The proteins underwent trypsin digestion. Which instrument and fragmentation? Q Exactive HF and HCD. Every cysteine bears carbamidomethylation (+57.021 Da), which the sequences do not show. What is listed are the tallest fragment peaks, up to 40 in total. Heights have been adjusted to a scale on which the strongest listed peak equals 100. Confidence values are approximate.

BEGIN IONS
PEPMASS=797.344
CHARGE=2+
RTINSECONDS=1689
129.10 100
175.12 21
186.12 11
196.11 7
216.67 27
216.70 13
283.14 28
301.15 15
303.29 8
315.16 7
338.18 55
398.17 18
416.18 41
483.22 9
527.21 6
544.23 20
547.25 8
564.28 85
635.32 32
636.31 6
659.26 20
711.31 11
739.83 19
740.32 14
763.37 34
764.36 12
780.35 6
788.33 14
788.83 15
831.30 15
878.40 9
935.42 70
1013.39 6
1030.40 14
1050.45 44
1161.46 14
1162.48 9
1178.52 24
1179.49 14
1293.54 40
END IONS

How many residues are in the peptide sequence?
Length: 14 residues.

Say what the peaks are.
175.12 y_1 +R, 338.18 y_2 +Y, 564.28 y_4 +PE, 635.32 y_5 +A, 763.37 y_6 +Q, 878.40 y_7 +D, 935.42 y_8 +G, 1050.45 y_9 +D, 1178.52 y_10 +Q, 1293.54 y_11 +D, 711.31 y_12++ +K, 739.83 y_13++ +G, 301.15 b_3 +N[+0.9840]GK, 416.18 b_4 +D, 544.23 b_5 +Q, 659.26 b_6 +D, 831.30 b_8 +GD, 1030.40 b_10 +QA, 547.25 y_4-NH3, 1161.46 y_10-NH3, 283.14 b_3-H2O, 398.17 b_4-H2O, 527.21 b_5-NH3, 1013.39 b_10-NH3, 788.33 prec-H2O++, 788.83 prec-NH3++, 186.12 GK internal

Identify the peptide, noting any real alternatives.
N[+0.9840]GKDQDGDQAPEYR, 99%

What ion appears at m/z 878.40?
The peak at m/z 878.40 is the ion y_7, which here means the last 7 residues (DQAPEYR), charge 1+.